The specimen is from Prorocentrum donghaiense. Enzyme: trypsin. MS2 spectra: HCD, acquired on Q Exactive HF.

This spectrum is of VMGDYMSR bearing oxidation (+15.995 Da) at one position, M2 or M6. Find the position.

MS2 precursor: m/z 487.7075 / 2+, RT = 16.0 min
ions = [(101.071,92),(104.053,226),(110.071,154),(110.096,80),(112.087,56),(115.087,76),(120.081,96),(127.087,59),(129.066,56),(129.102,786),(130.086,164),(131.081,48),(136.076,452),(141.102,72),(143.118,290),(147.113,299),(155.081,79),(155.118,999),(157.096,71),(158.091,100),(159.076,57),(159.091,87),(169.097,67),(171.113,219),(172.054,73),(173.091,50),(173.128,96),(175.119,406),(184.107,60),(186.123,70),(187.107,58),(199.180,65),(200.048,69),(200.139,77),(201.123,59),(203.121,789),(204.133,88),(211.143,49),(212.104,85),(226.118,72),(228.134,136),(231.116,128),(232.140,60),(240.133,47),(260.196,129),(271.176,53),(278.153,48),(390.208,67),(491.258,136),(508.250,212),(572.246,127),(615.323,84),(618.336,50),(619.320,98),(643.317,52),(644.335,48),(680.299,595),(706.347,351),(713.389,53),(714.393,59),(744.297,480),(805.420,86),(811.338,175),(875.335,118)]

For b2 at 231.116, y4 at 572.246 and y6 at 744.297, M6 gives a match and placement on M2 gives none. The site is M6: VMGDYM[Oxidation]SR.

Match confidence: very strong
Explained peaks: 175.119 y1, 572.246 y4, 744.297 y6, 875.335 y7, 231.116 b2, 158.091 y1-NH3, 508.250 y4-CH4SO, 680.299 y6-CH4SO, 811.338 y7-CH4SO, 203.121 a2, 104.053 Imm-M, 112.087 Imm-R-NH3, 136.076 Imm-Y